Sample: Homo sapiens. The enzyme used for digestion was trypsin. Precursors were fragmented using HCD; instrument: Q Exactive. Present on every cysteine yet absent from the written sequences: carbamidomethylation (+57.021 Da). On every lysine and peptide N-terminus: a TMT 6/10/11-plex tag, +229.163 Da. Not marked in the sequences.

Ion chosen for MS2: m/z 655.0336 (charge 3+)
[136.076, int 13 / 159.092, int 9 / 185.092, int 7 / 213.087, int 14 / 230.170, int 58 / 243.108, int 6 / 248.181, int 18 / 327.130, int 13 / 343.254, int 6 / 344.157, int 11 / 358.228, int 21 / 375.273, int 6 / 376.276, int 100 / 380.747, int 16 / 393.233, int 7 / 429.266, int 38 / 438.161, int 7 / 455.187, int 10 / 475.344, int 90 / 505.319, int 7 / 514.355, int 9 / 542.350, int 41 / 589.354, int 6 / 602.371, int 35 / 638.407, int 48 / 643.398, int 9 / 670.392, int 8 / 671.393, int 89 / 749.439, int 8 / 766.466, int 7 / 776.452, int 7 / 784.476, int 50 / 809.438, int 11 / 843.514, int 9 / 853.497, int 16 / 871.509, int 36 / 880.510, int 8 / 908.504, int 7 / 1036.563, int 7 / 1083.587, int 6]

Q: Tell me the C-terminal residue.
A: Lysine, K.

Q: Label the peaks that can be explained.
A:
- y1+ +K, 376.276
- y2+ +V, 475.344
- y3+ +Y, 638.407
- y4+ +Q, 766.466
- y5+ +N, 880.510
- b1+ +Q, 358.228
- b2+ +A, 429.266
- b3+ +I, 542.350
- b4+ +E, 671.393
- b5+ +L, 784.476
- b6+ +S, 871.509
- b8+ +PD, 1083.587
- y4-NH3+, 749.439
- b6-H2O+, 853.497
- a3+, 514.355
- a4+, 643.398
- a6+, 843.514
- int. SP, 185.092
- int. PD, 213.087
- int. NQ, 243.108
- int. PDN, 327.130
- int. PDNQ, 455.187
- Y immonium, 136.076
- intact tag, 230.170

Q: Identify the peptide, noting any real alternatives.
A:
1) QAIELSPDNQYVK, probability 0.99